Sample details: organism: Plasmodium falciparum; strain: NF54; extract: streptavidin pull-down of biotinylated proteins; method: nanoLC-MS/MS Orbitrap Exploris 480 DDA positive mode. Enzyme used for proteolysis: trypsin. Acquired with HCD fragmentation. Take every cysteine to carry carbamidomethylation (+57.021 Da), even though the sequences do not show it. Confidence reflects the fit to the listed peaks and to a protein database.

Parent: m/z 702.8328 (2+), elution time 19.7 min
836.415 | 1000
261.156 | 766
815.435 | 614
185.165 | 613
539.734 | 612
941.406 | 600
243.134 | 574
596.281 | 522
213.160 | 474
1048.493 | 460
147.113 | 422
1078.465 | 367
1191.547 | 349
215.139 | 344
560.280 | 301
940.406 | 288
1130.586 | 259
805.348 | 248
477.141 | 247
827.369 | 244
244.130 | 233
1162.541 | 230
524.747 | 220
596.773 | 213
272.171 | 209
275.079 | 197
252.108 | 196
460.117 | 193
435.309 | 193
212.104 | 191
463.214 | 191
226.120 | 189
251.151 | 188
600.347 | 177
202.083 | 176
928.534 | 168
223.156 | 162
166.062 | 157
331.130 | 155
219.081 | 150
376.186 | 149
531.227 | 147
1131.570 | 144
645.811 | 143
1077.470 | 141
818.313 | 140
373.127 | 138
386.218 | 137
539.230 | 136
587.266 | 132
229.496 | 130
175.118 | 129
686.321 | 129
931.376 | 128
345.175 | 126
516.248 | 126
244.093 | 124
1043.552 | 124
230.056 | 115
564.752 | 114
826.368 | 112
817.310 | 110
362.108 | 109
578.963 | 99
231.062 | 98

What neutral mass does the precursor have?
Taking the proton mass 1.00728 off the m/z and then multiplying by 2 gives 1403.651 Da.

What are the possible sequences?
CNSDINTTINPR
P(correct): 99%

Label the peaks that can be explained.
815.44 -> y(7), 1130.59 -> y(10), 477.14 -> b(4), 272.17 -> y(2), 275.08 -> b(2), 460.12 -> b(4)-17, 600.35 -> y(5), 928.53 -> y(8), 386.22 -> y(3), 175.12 -> y(1), 1043.55 -> y(9), 362.11 -> b(3)

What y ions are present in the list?
y1, y2, y3, y5, y7, y8, y9 and y10.